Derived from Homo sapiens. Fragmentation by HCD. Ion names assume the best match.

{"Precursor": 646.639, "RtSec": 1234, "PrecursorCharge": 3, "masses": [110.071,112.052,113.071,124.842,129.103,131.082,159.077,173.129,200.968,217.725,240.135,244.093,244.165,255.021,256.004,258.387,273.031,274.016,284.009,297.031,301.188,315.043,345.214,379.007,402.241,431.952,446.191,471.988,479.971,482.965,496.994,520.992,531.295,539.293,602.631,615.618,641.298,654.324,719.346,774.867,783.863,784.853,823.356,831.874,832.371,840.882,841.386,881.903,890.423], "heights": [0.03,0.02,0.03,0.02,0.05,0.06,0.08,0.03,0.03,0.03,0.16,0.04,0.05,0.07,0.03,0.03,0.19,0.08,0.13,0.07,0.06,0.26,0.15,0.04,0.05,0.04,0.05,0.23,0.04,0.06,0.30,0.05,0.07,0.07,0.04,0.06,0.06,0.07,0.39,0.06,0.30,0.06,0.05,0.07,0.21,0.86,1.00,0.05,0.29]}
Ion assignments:
244.165  y2 +PK
301.188  y3 +G
402.241  y4 +T
539.293  y5 +H
654.324  y6 +D
719.346  y14^2
783.863  y15^2 +E
840.882  y16^2 +N
890.423  y17^2 +V
159.077  b2 +GT
129.103  y1-18
774.867  y15-18^2
831.874  y16-18^2
832.371  y16-17^2
881.903  y17-17^2
240.135  b3-18
131.082  a2
244.093  internal-NE
110.071  imm H
841.386  y16^2 M+1
First choice: GTVNEGRPESDAADHTGPK
Est. probability: 99%
Modifications: none; Monoisotopic mass: 1936.8875 Da; Protein's organism: Homo sapiens; Measured neutral mass: 1936.895 Da